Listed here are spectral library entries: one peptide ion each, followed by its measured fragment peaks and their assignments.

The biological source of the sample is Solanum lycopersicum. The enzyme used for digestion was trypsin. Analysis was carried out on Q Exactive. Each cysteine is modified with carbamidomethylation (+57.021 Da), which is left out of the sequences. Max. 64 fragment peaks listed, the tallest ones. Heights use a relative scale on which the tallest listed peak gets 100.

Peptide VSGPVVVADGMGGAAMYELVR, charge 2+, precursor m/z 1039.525
1440.663|100.0 (y14)
1539.729|88.0 (y15)
1254.597|78.4 (y12)
1369.629|55.7 (y13)
440.250|54.3 (b5)
1066.535|49.1 (y10)
422.238|34.8 (b5-H2O)
341.181|32.8 (b4)
539.320|32.3 (b6)
1639.801|31.3 (y16 13C)
1638.810|28.1 (y16)
412.257|24.0 (a5)
313.187|19.7 (a4)
175.119|19.5 (y1)
521.308|18.9 (b6-H2O)
323.171|18.7 (b4-H2O)
1197.579|15.5 (b14)
169.134|14.4 (internal PV-CO)
511.324|14.1 (a6)
881.462|13.6 (b10)
254.150|13.1 (internal GPV)
197.129|12.1 (internal PV)
296.197|12.1 (internal PVV)
155.082|10.7 (internal GP)
1009.505|10.4 (y9)
494.298|9.9
353.219|9.8 (internal GPVV)
226.154|9.3
395.225|7.7
638.385|5.9 (b7)
325.223|4.7
387.271|4.7 (y3)
810.422|4.5 (y6)
493.316|4.3
136.076|4.1 (Imm-Y)
610.367|4.0
952.484|3.9 (y8)
244.130|3.8 (b3)
452.286|3.8
1312.727|3.8
593.370|3.7
1788.683|3.7
1011.507|3.3
120.081|3.3
242.113|3.2 (internal SGP)
679.376|3.2 (y5)
288.202|3.0
226.121|2.9 (b3-H2O)
199.145|2.9 (internal VV)
P(correct): 99%